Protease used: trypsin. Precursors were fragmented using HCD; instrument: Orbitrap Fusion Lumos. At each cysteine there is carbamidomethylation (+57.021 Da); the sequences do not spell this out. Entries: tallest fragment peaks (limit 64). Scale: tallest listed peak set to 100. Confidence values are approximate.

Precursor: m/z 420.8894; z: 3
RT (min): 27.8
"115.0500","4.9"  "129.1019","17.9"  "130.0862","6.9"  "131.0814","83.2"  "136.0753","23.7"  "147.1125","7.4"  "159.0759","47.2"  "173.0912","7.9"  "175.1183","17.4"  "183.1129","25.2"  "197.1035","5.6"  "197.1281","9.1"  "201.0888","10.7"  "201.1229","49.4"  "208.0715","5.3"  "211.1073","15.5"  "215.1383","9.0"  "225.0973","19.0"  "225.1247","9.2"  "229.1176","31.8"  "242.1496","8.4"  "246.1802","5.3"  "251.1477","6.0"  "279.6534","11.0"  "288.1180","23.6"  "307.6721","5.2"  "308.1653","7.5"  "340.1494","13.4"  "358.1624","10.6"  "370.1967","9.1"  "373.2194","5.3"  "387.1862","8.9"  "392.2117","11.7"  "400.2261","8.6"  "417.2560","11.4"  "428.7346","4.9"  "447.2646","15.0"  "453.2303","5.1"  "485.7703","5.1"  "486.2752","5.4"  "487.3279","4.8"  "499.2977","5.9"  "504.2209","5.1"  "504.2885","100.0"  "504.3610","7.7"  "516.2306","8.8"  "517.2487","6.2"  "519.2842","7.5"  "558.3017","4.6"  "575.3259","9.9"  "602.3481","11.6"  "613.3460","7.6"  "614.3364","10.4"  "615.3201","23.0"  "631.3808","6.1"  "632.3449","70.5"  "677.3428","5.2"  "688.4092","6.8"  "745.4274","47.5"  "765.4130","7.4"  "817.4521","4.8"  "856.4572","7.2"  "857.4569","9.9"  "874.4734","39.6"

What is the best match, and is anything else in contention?
SAEVELQSK[+114.0429]R
Match probability: 99%

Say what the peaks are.
131.0814 (a2+), 159.0759 (b2+), 175.1183 (y1+), 201.1229 (EV-CO internal), 211.1073 (EV-H2O internal), 229.1176 (EV internal), 242.1496 (LQ internal), 288.1180 (b3+), 307.6721 (y4-H2O++), 308.1653 (y4-NH3++), 340.1494 (EVE-H2O internal), 358.1624 (EVE internal), 373.2194 (y5++), 387.1862 (b4+), 400.2261 (y2-NH3+), 417.2560 (y2+), 428.7346 (y6-H2O++), 486.2752 (y3-H2O+), 504.2885 (y3+), 516.2306 (b5+), 614.3364 (y4-H2O+), 615.3201 (y4-NH3+), 632.3449 (y4+), 745.4274 (y5+), 856.4572 (y6-H2O+), 874.4734 (y6+)

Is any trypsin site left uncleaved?
Count: 0.

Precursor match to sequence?
A theoretical m/z of 420.8896 puts the error at -0.5 ppm.